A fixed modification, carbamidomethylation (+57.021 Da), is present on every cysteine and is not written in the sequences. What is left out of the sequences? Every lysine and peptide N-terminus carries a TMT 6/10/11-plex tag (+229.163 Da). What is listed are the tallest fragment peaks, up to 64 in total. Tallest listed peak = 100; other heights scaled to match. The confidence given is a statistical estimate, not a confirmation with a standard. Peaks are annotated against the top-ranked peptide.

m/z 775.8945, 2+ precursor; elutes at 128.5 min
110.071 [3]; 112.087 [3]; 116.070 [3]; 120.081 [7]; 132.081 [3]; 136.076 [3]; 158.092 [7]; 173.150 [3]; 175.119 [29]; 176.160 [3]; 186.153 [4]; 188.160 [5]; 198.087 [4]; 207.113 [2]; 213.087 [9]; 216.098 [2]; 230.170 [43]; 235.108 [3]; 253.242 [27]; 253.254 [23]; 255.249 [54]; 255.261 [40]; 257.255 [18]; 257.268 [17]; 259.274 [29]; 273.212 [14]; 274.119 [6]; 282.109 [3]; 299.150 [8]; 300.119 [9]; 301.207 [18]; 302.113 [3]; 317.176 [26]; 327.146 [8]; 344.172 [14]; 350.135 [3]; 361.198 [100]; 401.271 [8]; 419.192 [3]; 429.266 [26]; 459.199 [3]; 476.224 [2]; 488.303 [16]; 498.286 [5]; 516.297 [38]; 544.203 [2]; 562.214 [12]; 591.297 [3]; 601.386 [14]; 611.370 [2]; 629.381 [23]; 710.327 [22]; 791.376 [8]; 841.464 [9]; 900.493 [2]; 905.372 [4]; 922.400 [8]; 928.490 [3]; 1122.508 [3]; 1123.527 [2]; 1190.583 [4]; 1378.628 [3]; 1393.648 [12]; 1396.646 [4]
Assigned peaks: R-NH3 immonium at 112.087; F immonium at 120.081; y(1)-NH3 at 158.092; y(1) at 175.119; internal QS-H2O at 198.087; internal SF-CO at 207.113; internal PD at 213.087; internal QS at 216.098; whole tag at 230.170; internal SF at 235.108; a(1) at 273.212; internal DW-CO at 274.119; internal PDS-H2O at 282.109; internal PDS at 300.119; b(1) at 301.207; internal DW at 302.113; y(2)-NH3 at 344.172; internal DSF at 350.135; y(2) at 361.198; a(2) at 401.271; b(2) at 429.266; y(3)-NH3 at 459.199; y(3) at 476.224; a(3) at 488.303; b(3)-H2O at 498.286; b(3) at 516.297; internal PDSFD at 562.214; a(4) at 601.386; b(4)-H2O at 611.370; b(4) at 629.381; y(5) at 710.327; b(6) at 841.464; a(7) at 900.493; y(7)-NH3 at 905.372; y(7) at 922.400; b(7) at 928.490; y(9) at 1122.508; b(9) at 1190.583
Peptide: AQSLPDSFDWR
Reliability: 99%
Lower-ranked matches: n/a
Modifications: only the fixed ones
Formula: C67[13C]4H104N17[15N]O21
Calculated mass: 1549.7728 Da
Precursor error: +1.1 ppm
Explained intensity: 61%
Backbone bonds with an ion: 9 of 10
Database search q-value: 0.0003
Organism: Mytilus galloprovincialis
Neutral mass: 1549.774 Da

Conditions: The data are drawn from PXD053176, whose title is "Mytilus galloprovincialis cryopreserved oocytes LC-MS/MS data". Organism(s): Mytilus galloprovincialis. The proteins were cleaved with trypsin. MS used: LTQ Orbitrap Elite.